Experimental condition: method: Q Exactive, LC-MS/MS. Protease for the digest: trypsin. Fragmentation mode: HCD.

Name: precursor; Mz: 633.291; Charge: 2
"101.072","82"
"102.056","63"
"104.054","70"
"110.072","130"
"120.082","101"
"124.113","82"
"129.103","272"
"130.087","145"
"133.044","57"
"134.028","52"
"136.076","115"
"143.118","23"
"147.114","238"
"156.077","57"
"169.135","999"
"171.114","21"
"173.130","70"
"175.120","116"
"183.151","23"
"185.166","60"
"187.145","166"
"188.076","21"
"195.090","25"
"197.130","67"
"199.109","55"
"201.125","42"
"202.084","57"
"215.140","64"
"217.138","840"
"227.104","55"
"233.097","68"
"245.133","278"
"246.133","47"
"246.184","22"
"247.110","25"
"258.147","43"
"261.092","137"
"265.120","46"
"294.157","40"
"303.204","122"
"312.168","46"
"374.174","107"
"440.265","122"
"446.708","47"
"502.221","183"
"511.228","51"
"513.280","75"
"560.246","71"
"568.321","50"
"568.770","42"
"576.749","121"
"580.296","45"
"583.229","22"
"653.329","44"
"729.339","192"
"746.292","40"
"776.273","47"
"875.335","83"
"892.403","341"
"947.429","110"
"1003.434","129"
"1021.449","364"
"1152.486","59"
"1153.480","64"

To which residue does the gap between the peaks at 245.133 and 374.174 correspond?
The distance between the peaks is 129.041, which fits the residue mass of glutamate (E), 129.043.

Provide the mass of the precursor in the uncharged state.
It comes to 1264.567 Da, via (m/z − 1.00728) × 2.

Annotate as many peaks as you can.
y1+ at 147.114, y2+ at 246.184, y3+ at 303.204, y4+ at 440.265, y6+ at 729.339, y7+ at 892.403, y7++ at 446.708, y8+ at 1021.449, y8++ at 511.228, y9+ at 1152.486, y9++ at 576.749, b2+ at 245.133, b3+ at 374.174, y1-H2O+ at 129.103, y1-NH3+ at 130.087, y8-H2O+ at 1003.434, y8-H2O++ at 502.221, a2+ at 217.138, internal HG at 195.090, internal ME-CO at 233.097, internal ME at 261.092, internal HGV at 294.157, imm(E) at 102.056, imm(M) at 104.054, imm(H) at 110.072, imm(C(cam)) at 133.044, imm(Y) at 136.076, y9+ 13C at 1153.480

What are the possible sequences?
LMEYC[+57.0215]Q[+0.9840]HGVK [99%]

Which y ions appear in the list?
y1, y2, y3, y4, y6, y7, y8 and y9.

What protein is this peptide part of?
Cytosolic 10-formyltetrahydrofolate dehydrogenase (ALDH1L1, O75891), residues 758 to 767.